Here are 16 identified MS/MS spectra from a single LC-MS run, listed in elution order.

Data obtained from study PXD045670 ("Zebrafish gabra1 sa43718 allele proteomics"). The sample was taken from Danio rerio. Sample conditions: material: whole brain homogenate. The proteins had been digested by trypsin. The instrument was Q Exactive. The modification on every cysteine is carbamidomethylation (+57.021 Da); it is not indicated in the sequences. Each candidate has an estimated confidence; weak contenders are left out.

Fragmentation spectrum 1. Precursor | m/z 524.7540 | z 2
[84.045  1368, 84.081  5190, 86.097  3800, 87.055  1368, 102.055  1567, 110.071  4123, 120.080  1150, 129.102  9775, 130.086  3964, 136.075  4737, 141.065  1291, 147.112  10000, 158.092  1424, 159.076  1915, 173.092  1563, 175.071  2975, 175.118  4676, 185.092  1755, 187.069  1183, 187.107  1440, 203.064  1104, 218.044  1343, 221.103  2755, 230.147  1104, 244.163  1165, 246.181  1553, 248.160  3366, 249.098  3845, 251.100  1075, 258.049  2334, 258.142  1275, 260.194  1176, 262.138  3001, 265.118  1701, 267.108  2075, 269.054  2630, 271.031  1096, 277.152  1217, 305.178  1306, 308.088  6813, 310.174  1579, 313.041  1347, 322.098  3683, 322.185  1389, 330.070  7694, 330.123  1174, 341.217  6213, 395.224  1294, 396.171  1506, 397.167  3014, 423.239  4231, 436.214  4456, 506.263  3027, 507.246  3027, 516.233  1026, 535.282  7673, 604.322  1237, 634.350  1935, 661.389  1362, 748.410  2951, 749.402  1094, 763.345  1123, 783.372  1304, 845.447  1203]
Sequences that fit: {"GENNVVSSSR": "90%"}
Formula: C40H69N15O18
Calculated monoisotopic mass: 1047.4945 Da
Error: -1.0 ppm
Order not shown by the fragments: G1-E2
Peaks accounted for:
ion	m/z
y5+	535.282
y1+	175.118
y4+	436.214
y6+	634.350
a2+	159.076
immonium E	102.055
y1-NH3+	158.092
immonium E-H2O	84.045
immonium N	87.055
b2+	187.069

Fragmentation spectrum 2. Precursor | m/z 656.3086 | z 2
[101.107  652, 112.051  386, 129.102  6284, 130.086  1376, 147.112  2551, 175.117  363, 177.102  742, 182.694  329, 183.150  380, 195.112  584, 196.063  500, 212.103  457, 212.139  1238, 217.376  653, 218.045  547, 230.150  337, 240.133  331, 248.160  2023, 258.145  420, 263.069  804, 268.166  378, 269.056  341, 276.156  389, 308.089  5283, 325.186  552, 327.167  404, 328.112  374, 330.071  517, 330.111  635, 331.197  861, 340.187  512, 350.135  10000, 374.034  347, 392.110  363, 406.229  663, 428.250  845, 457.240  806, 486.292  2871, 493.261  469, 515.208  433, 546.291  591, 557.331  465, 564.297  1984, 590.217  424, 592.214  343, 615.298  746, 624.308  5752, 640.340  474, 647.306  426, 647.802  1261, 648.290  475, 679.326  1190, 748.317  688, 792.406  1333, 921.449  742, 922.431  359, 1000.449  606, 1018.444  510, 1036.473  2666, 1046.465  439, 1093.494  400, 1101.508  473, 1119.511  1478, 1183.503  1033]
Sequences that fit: {"KM[+15.9949]DEIDASSATK": "99%"}
Formula: C52H90N14O23S
Calculated monoisotopic mass: 1310.6024 Da
Error: +0.2 ppm
Order not shown by the fragments: S9-A10
Peaks accounted for:
ion	m/z
y1-H2O+	129.102
precursor-CH4SO++	624.308
y10+	1036.473
y1+	147.112
y2+	248.160
y6+	564.297
y11-CH4SO+	1119.511
y1-NH3+	130.086
y8+	792.406
b2-CH4SO+	212.139
y7+	679.326
y11+	1183.503
y9+	921.449
b6+	748.317
y4+	406.229
a1+	101.107
b10-CH4SO+	1000.449
y6-H2O+	546.291
b11-CH4SO+	1101.508
y5+	493.261
precursor-H2O++	647.306
b3-CH4SO+	327.167
int(M[+15.9949]DE)	392.110
y2-H2O+	230.150

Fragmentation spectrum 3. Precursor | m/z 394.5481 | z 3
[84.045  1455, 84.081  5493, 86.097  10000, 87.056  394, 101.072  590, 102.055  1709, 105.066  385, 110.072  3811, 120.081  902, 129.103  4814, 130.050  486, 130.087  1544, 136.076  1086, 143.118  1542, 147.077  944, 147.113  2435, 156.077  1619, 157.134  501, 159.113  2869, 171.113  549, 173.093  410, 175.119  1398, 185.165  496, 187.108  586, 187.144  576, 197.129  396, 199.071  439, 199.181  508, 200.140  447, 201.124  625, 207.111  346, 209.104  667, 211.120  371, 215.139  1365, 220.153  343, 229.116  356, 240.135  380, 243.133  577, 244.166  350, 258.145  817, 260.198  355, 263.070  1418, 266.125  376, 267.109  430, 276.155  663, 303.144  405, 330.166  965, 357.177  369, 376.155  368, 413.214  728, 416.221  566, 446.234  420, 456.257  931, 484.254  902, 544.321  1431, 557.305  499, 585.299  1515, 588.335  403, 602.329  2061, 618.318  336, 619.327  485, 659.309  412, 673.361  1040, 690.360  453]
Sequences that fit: {"ARVEELAHEK": "99%"}
Formula: C50H84N16O17
Calculated monoisotopic mass: 1180.6200 Da
Error: +2.1 ppm
Order not shown by the fragments: A1-E4
Peaks accounted for:
ion	m/z
immonium L/I	86.097
immonium K-NH3	84.081
y1-H2O+	129.103
immonium H	110.072
y1+	147.113
immonium E	102.055
y1-NH3+	130.087
b5+	585.299
immonium E-H2O	84.045
b4+	456.257
y4+	484.254
y2-H2O+	258.145
y3+	413.214
y2+	276.155
a5+	557.305
b2-NH3+	211.120
y3++	207.111

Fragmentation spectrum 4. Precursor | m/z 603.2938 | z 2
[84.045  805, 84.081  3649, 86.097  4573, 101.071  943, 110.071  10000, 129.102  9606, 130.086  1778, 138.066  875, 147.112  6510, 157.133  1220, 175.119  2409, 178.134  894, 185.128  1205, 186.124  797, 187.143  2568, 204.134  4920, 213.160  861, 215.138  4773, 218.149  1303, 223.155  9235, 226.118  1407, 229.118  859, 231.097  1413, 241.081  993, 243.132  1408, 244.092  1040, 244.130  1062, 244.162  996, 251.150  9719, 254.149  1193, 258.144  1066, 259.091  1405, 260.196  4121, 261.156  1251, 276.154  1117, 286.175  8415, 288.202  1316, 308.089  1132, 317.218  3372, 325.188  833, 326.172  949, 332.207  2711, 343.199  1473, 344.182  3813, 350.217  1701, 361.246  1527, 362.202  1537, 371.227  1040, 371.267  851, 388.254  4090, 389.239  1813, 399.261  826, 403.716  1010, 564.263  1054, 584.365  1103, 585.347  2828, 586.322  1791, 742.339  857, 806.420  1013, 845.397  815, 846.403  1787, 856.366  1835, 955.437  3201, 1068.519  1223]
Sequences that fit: {"HLVYESDTNK": "99%"}
Formula: C52H80N14O19
Calculated monoisotopic mass: 1204.5724 Da
Error: +0.5 ppm
Order not shown by the fragments: Y4-E5, S6-D7
Peaks accounted for:
ion	m/z
immonium H	110.071
b2+	251.150
y1-H2O+	129.102
a2+	223.155
y1+	147.112
immonium L/I	86.097
immonium K-NH3	84.081
y8+	955.437
b3-H2O+	332.207
y7+	856.366
y1-NH3+	130.086
b3+	350.217
y3+	362.202
y2+	261.156
y9+	1068.519
y2-NH3+	244.130
y5+	564.263
immonium E-H2O	84.045

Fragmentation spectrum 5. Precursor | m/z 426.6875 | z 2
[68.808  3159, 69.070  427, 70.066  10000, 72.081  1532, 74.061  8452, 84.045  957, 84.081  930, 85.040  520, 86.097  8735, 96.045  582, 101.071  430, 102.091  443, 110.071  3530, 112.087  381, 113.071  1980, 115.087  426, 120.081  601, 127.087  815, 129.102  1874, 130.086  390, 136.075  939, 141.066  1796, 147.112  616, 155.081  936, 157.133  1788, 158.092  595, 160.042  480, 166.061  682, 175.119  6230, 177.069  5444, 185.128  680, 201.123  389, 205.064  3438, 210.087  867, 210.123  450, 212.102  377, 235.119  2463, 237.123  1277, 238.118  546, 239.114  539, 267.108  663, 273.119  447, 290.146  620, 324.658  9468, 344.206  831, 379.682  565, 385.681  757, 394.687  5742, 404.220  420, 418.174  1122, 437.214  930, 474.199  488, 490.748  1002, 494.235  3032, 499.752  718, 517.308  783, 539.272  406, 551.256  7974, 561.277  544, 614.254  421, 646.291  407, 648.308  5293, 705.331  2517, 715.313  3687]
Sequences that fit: {"M[+15.9949]GPGGFDR": "99%"}
Formula: C35H53N11O12S
Calculated monoisotopic mass: 851.3596 Da
Error: +1.0 ppm
Order not shown by the fragments: none
Peaks accounted for:
ion	m/z
immonium P	70.066
y6++	324.658
y5+	551.256
y1+	175.119
precursor-CH4SO++	394.687
a2+	177.069
y6+	648.308
b2+	205.064
y4+	494.235
y7+	705.331
b2-CH4SO+	141.066
precursor-NH3++	418.174
int(GP)	155.081
y3+	437.214
int(GP-CO)	127.087
y2+	290.146
immonium F	120.081
y1-NH3+	158.092
b3-CH4SO+	238.118
int(PGGFD)	474.199
y2-NH3+	273.119
b7-CH4SO+	614.254
immonium R-NH3	112.087
int(GPG)	212.102

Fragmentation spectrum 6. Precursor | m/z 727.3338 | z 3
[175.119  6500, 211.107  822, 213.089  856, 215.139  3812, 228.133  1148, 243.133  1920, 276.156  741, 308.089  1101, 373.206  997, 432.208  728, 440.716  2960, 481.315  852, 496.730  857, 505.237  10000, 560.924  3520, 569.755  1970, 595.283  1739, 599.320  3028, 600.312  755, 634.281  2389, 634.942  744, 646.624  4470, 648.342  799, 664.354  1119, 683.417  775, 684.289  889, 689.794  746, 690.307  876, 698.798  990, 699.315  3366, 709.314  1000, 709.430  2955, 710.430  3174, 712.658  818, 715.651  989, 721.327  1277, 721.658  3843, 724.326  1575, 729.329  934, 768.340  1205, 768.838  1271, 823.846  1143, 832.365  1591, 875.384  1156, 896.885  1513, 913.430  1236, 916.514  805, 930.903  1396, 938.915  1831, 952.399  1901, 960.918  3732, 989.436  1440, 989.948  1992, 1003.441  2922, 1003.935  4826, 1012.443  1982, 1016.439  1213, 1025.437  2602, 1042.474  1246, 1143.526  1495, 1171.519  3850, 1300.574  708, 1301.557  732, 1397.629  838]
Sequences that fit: {"LEQEQREEEEREYQER": "99%"}
Formula: C88H138N28O37
Calculated monoisotopic mass: 2178.9778 Da
Error: +0.8 ppm
Order not shown by the fragments: L1-E2, Q3-R6, Y13-Q14
Peaks accounted for:
ion	m/z
y7++	505.237
y1+	175.119
b15++ 13C	1003.935
y14+++	646.624
b9+	1171.519
precursor-NH3+++	721.658
a2+	215.139
y14-NH3++	960.918
y6++	440.716
b15++	1003.441
b8-NH3+	1025.437
y9++	634.281
y8++	569.755
b2+	243.133
b14++	938.915
y4+	595.283
y12-NH3++	832.365
y5+	724.326
y13-NH3++	896.885
a9+	1143.526
precursor-H2O+++	721.327
y11-NH3++ 13C	768.838
b8+	1042.474
b7+	913.430
y11-NH3++	768.340
y10++	698.798
y7-NH3++	496.730
y10-H2O++	689.794
y6-NH3++	432.208
b10+	1300.574

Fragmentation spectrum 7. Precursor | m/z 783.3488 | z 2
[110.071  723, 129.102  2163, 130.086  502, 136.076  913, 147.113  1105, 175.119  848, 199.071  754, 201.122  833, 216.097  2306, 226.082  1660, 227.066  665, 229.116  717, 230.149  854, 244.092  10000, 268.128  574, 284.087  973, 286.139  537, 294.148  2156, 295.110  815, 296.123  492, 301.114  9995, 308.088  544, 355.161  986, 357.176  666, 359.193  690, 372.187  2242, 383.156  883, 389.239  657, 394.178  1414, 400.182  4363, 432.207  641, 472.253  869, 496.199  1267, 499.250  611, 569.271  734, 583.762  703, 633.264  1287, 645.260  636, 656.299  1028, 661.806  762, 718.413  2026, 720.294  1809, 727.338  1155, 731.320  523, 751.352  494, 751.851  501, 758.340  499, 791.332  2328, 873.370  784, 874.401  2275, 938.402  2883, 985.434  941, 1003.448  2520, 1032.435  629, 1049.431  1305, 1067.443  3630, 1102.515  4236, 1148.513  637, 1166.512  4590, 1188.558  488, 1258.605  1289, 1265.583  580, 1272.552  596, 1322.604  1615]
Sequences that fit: {"NEGVVEFASHSDM[+15.9949]K": "99%"}
Formula: C65H100N18O25S
Calculated monoisotopic mass: 1564.6828 Da
Error: +0.2 ppm
Order not shown by the fragments: N1-E2, H10-D12
Peaks accounted for:
ion	m/z
b2+	244.092
b3+	301.114
y10+	1166.512
b4+	400.182
y10-CH4SO+	1102.515
y9+	1067.443
y8+	938.402
y9-CH4SO+	1003.448
y7+	791.332
a2+	216.097
y8-CH4SO+	874.401
a4+	372.187
y1-H2O+	129.102
y2+	294.148
y6+	720.294
b2-H2O+	226.082
y12+	1322.604
y9-H2O+	1049.431
y12-CH4SO+	1258.605
y5+	633.264
y7-CH4SO+	727.338
y1+	147.113
y6-CH4SO+	656.299
b3-NH3+	284.087
b4-NH3+	383.156
y2-CH4SO+	230.149
int(VE-CO)	201.122
y12++	661.806
immonium H	110.071
int(VE)	229.116
y10++	583.762
b2-NH3+	227.066
y4-CH4SO+	432.207
b5+	499.250
b12+	1272.552
y11+	1265.583
int(EGV-H2O)	268.128
int(EGV)	286.139
y1-NH3+	130.086
precursor-CH4SO++ 13C	751.851
b7-NH3+	758.340
precursor-CH4SO++	751.352

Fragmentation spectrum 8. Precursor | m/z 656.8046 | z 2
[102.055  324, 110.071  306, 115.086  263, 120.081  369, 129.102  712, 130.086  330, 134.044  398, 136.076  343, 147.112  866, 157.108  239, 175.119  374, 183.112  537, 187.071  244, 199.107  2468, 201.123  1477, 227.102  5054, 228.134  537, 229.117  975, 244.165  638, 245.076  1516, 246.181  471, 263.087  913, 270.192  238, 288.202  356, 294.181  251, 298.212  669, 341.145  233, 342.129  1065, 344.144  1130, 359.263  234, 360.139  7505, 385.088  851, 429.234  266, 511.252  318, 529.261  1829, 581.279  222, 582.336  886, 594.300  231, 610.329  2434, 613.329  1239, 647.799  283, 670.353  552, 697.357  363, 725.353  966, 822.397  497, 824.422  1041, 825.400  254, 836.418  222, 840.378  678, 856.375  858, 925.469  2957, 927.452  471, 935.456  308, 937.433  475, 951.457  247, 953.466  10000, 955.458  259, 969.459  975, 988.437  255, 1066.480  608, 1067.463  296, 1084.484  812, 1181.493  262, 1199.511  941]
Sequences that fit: {"IDDIRGPGEPED": "99%"}
Formula: C54H85N15O23
Calculated monoisotopic mass: 1311.5943 Da
Error: +0.3 ppm
Order not shown by the fragments: P7-G8
Peaks accounted for:
ion	m/z
b9+	953.466
y3+	360.139
int(EP)	227.102
a9+	925.469
int(EP-CO)	199.107
y2-H2O+	245.076
a2+	201.123
b5+	613.329
b3+	344.144
y3-H2O+	342.129
b8+	824.422
b2+	229.117
y9+	969.459
y11+	1199.511
y2+	263.087
y8+	856.375
y10+	1084.484
y10-H2O+	1066.480
b6+	670.353
y1+	134.044
immonium E	102.055
b9-H2O+	935.456
y10-NH3+	1067.463
precursor-H2O++	647.799
y11-H2O+	1181.493
y9-H2O+	951.457
int(GE)	187.071
int(IR)	270.192
int(GPGE)	341.145
b11-H2O++	581.279

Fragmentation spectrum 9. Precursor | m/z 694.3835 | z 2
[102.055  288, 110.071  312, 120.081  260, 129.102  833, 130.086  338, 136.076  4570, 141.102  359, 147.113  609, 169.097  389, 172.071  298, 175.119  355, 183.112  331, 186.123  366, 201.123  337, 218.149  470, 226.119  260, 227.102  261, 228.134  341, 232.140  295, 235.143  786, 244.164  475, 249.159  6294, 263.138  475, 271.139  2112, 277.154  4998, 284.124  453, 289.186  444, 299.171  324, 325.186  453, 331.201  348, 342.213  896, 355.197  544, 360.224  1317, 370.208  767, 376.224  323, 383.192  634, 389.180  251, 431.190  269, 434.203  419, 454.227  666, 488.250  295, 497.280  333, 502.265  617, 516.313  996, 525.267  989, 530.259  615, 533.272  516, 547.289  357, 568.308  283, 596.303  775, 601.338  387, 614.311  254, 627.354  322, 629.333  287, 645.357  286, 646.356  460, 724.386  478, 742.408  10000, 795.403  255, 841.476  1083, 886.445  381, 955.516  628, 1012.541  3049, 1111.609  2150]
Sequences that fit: {"IYVGNVPEGVAAAK": "99%"}
Formula: C63H102N16O19
Calculated monoisotopic mass: 1386.7507 Da
Error: +1.2 ppm
Order not shown by the fragments: I1-Y2, G9-V10
Peaks accounted for:
ion	m/z
y8+	742.408
a2+	249.159
b2+	277.154
immonium Y	136.076
y11+	1012.541
y12+	1111.609
int(VGN)	271.139
y4+	360.224
y9+	841.476
y6+	516.313
int(PEGVAA)	525.267
y4-H2O+	342.213
y1-H2O+	129.102
int(YV-CO)	235.143
int(VGNV)	370.208
int(PEGVA)	454.227
int(VPEG)	383.192
y10+	955.516
b5-NH3+	530.259
y1+	147.113
int(YV)	263.138
y2+	218.149
b6+	646.356
int(PEG)	284.124
y3+	289.186
int(YVGN)	434.203
b5+	547.289
int(GVA)	228.134
y1-NH3+	130.086
y2-NH3+	201.123
int(GVAA)	299.171
b3+	376.224
int(GN)	172.071
immonium E	102.055
b6-NH3+	629.333
y7+	645.357
int(PE)	227.102

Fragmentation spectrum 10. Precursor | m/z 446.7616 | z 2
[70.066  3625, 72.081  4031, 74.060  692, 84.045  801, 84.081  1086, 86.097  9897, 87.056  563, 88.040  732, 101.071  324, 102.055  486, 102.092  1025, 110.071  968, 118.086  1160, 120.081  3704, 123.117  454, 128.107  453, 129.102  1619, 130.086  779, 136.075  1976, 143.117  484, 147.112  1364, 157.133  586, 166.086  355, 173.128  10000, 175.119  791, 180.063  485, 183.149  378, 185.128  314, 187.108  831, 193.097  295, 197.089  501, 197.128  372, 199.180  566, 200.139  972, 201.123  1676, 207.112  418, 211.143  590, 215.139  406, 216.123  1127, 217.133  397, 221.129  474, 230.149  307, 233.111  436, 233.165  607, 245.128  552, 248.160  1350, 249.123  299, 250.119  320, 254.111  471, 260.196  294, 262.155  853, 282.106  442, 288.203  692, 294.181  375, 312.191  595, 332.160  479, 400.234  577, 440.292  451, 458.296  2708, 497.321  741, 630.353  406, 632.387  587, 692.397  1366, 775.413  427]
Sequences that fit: {"SISFPLTK": "99%"}
Formula: C42H69N9O12
Calculated monoisotopic mass: 891.5066 Da
Error: +2.3 ppm
Order not shown by the fragments: S1-I2, S3-F4, P5-L6
Peaks accounted for:
ion	m/z
a2+	173.128
immonium L/I	86.097
immonium F	120.081
immonium P	70.066
y4+	458.296
b2+	201.123
y1-H2O+	129.102
y6+	692.397
y1+	147.112
y2+	248.160
immonium K-NH3	84.081
y1-NH3+	130.086
immonium T	74.060
int(PLT)	312.191
int(PL)	211.143
int(FP)	245.128
int(SFP)	332.160
int(LT)	215.139
int(FP-CO)	217.133
int(PL-CO)	183.149
y5-H2O++	294.181
int(LT-H2O)	197.128
y2-H2O+	230.149

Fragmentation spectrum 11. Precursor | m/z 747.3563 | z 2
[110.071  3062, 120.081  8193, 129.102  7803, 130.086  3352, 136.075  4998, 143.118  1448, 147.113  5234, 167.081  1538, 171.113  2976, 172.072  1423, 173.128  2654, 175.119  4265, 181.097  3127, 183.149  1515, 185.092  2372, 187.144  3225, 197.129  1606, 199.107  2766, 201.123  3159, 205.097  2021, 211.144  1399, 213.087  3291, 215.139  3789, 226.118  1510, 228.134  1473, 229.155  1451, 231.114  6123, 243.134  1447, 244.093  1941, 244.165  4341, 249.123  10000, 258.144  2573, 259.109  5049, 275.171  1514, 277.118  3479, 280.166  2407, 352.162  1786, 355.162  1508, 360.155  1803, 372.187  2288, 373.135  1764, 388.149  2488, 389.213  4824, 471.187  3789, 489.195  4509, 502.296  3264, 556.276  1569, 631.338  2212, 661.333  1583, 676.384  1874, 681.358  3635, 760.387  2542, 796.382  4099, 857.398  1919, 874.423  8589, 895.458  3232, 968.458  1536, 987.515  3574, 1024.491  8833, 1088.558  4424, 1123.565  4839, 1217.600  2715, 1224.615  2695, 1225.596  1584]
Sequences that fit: {"EFETLNEELNQK": "90%"}
Formula: C64H100N16O25
Calculated monoisotopic mass: 1492.7046 Da
Error: -4.4 ppm
Order not shown by the fragments: E1-F2
Peaks accounted for:
ion	m/z
a2+	249.123
y7+	874.423
immonium F	120.081
y1-H2O+	129.102
y1+	147.113
b2-H2O+	259.109
y3+	389.213
b4-H2O+	489.195
y9+	1088.558
y8+	987.515
b2+	277.118
y1-NH3+	130.086
y4+	502.296
y10+	1217.600
y2-NH3+	258.144
y6+	760.387
b3-H2O+	388.149
y3-NH3+	372.187
y5+	631.338
y7-NH3+	857.398
int(NEE)	373.135
y2+	275.171
Probably co-isolated: GNPTVEVDLYTER (2+, m/z 746.87): b2+ 172.072, y1+ 175.119, y5+ 681.358, y6+ 796.382, y7+ 895.458, y8+ 1024.491, y9+ 1123.565, y10+ 1224.615

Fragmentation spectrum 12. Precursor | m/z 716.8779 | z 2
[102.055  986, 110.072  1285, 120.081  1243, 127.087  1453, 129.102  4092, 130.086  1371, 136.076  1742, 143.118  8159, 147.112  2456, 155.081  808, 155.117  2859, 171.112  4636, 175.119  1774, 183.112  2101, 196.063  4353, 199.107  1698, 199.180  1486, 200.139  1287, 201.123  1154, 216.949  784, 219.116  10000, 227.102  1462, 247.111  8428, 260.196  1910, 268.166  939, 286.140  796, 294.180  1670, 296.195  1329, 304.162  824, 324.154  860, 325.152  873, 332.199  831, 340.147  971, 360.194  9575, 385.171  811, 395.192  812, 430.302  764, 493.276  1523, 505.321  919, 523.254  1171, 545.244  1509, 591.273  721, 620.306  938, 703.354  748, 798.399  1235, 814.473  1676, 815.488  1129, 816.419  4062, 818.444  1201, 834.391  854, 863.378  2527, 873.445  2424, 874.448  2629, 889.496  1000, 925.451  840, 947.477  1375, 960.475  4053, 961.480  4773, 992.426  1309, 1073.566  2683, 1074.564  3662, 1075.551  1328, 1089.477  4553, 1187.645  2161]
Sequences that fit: {"M[+15.9949]VIISGPPEAQFK": "99%"}
Formula: C65H105N15O19S
Calculated monoisotopic mass: 1431.7432 Da
Error: -1.4 ppm
Order not shown by the fragments: M1-V2, P7-E9, A10-Q11
Peaks accounted for:
ion	m/z
a2+	219.116
b3+	360.194
b2+	247.111
y9+ 13C	961.480
y1-H2O+	129.102
y7+	816.419
y9+	960.475
y10+	1073.566
y8+ 13C	874.448
y1+	147.112
y8+	873.445
b2-CH4SO+	183.112
y2+	294.180
y4+	493.276
y1-NH3+	130.086
b3-CH4SO+	296.195
immonium F	120.081
immonium E	102.055
int(PPE)	324.154
a3+	332.199
int(PPEA)	395.192
Probably co-isolated: AVGKDDFTLIPEGTNGTEER (3+, m/z 717.02): b2+ 171.112, y1+ 175.119, y2+ 304.162, y5+ 591.273, y8+ 863.378, b9+ 947.477, y9+ 992.426, y10+ 1089.477

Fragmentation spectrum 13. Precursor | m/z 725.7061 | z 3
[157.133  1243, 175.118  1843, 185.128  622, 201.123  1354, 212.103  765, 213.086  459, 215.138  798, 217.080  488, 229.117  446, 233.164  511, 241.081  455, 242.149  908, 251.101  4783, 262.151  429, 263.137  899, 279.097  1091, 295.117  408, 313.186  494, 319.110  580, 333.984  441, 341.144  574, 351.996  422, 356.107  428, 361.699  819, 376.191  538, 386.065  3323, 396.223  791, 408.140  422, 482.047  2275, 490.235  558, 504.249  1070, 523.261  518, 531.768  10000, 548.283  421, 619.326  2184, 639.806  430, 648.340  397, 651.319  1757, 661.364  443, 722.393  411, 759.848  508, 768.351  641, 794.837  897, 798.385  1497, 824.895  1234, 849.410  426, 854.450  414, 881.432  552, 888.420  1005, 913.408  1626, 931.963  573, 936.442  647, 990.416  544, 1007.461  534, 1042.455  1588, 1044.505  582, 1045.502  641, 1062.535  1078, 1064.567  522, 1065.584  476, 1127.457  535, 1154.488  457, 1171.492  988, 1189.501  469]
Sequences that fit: {"ALQTLIQETDPGADYRIDR": "99%"}
Formula: C93H151N27O33
Calculated monoisotopic mass: 2174.0968 Da
Error: -0.1 ppm
Order not shown by the fragments: A1-L2, Q7-E8, T9-D10, P11-D14, Y15-D18
Peaks accounted for:
ion	m/z
y9++	531.768
y1+	175.118
a2+	157.133
y14++	824.895
y9+	1062.535
y5++	361.699
b4-H2O+	396.223
y13++	768.351
y9-NH3+	1045.502
b2+	185.128
int(DPGA)	341.144
y16++	931.963
y15++	881.432
y13-NH3++	759.848
b3+	313.186
y11++	639.806
int(DYRI)	548.283
y5+	722.393

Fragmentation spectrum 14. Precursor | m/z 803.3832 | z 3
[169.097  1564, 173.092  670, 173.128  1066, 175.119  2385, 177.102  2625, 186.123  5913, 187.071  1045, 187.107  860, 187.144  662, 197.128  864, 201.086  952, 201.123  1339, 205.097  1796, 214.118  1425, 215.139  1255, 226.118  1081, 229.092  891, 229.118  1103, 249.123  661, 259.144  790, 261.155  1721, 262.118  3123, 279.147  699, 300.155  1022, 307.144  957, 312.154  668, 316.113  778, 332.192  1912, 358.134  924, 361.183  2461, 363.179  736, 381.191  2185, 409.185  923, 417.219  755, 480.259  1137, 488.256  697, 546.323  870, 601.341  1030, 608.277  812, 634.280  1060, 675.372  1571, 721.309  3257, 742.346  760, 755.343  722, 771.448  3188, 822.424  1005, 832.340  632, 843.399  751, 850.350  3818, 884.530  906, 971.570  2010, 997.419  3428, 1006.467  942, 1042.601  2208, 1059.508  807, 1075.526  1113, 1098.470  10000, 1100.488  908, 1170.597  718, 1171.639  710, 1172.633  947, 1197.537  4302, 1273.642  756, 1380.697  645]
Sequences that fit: {"NVNNELHFFENNNFETIANK": "90%"}
Formula: C106H154N30O35
Calculated monoisotopic mass: 2407.1193 Da
Error: +3.5 ppm
Order not shown by the fragments: N1-V2, N3-E15, T16-I17, N19-K20
Peaks accounted for:
ion	m/z
a2+	186.123
y3+	332.192
y2+	261.155
b2+	214.118
y5+	546.323

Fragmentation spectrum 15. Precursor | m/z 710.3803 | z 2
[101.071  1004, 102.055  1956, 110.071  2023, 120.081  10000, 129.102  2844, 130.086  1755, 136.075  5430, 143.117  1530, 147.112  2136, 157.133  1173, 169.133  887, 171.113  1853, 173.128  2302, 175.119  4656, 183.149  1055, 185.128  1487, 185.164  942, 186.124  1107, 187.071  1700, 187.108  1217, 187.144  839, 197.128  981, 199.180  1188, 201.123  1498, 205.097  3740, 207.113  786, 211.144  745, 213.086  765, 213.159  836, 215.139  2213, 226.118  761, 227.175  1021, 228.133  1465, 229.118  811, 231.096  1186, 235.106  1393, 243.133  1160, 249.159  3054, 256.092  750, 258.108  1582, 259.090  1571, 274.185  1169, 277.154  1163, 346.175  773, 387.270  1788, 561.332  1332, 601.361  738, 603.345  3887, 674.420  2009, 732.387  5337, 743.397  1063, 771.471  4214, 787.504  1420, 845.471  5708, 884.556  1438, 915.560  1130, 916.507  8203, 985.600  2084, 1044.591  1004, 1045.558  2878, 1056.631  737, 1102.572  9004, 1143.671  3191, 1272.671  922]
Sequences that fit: {"FGLGEALESEIVR": "99%"}
Formula: C63H102N16O21
Calculated monoisotopic mass: 1418.7405 Da
Error: +3.9 ppm
Order not shown by the fragments: S9-E10
Peaks accounted for:
ion	m/z
immonium F	120.081
y10+	1102.572
y8+	916.507
y7+	845.471
y6+	732.387
y1+	175.119
y5+	603.345
b2+	205.097
y9+	1045.558
int(LE-CO)	215.139
immonium E	102.055
int(GL)	171.113
y3+	387.270
int(GE)	187.071
int(GEA)	258.108
int(GL-CO)	143.117
int(AL)	185.128
int(GLG)	228.133
int(AL-CO)	157.133
y2+	274.185
int(LE)	243.133
int(IV-CO)	185.164
y12+	1272.671
int(IV)	213.159

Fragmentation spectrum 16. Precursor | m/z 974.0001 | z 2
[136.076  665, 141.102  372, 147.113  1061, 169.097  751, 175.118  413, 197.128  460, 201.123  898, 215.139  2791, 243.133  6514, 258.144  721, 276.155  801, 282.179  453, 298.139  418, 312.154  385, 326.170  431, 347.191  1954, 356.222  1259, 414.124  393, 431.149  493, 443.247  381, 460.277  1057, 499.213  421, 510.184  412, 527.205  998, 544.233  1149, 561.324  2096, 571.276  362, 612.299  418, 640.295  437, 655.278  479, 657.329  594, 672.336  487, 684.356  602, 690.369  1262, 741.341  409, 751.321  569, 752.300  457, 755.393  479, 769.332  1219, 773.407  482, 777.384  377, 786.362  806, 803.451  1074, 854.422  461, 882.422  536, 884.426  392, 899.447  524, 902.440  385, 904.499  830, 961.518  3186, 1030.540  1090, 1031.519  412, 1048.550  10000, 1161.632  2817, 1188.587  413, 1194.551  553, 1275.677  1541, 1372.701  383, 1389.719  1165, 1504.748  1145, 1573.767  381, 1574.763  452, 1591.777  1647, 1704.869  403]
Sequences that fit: {"LELSDNNISGTLETLAEK": "99%"}
Formula: C82H139N21O33
Calculated monoisotopic mass: 1945.9844 Da
Error: +0.6 ppm
Order not shown by the fragments: L1-E2
Peaks accounted for:
ion	m/z
y10+	1048.550
b2+	243.133
y9+	961.518
y11+	1161.632
a2+	215.139
y5+	561.324
y3+	347.191
y15+	1591.777
y12+	1275.677
y6+	690.369
b7-NH3+	769.332
y13+	1389.719
y14+	1504.748
y10-H2O+	1030.540
y7+	803.451
y1+	147.113
y4+	460.277
int(LS)	201.123
y8+	904.499
b7+	786.362
y2+	276.155
y2-H2O+	258.144
b8-NH3+	882.422
b8+	899.447
int(SDNN)	431.149
y15-NH3+	1574.763
y10-NH3+	1031.519
y16+	1704.869
y13-NH3+	1372.701
b4+	443.247
y15-H2O+	1573.767